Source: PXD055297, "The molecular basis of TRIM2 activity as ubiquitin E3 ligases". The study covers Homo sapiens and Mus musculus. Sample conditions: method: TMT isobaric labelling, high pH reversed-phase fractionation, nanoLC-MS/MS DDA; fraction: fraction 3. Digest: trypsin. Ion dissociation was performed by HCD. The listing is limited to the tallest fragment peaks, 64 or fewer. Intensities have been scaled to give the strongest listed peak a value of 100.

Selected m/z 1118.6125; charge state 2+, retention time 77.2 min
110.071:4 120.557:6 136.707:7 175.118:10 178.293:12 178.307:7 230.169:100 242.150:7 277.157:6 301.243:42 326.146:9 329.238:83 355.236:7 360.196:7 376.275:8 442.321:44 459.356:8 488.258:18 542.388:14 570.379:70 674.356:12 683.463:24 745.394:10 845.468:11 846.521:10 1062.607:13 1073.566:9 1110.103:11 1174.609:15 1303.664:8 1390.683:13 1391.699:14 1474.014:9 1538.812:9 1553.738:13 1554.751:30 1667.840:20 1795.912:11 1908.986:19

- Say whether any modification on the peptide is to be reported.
  Yes. The peptide carries the following: a TMT 6/10/11-plex tag on the N-terminus.

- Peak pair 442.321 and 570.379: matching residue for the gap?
  The gap equals 128.058 and corresponds to glutamine (Q), which has a residue mass of 128.059.

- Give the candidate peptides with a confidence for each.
  (+229.16)-VLQLYSETGTAVASVGAGQR
Posterior probability: 0.99

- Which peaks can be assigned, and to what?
  175.118,y1
360.196,y3
488.258,y5
674.356,y7
745.394,y8
1073.566,y12
1174.609,y13
1303.664,y14
1390.683,y15
1553.738,y16
329.238,b1
442.321,b2
570.379,b3
683.463,b4
846.521,b5
1062.607,b7
301.243,a1
542.388,a3
1110.103,precursor-NH3++
242.150,LQ internal
230.169,whole tag